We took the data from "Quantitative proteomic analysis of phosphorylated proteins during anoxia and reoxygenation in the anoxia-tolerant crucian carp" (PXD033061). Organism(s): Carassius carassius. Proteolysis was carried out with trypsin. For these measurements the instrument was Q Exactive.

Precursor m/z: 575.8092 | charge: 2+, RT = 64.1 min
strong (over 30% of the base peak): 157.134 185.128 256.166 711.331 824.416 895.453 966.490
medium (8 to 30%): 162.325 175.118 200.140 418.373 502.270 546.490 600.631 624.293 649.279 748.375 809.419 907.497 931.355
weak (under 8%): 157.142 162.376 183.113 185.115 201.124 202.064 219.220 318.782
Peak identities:
y9	966.49
y6	711.33
y7	824.42
y8	895.45
b2	185.13
a2	157.13
b3	256.17
y5	624.29
internal LS-H2O	183.11
internal LS	201.12
Top hit: ALAALSENFSK (99%)
Modifications: none | Monoisotopic mass: 1149.6030 Da | Mass error: +0.7 ppm | Backbone bonds with an ion: 5 of 10 | Residues the ladder does not order: A1-L2, E7-K11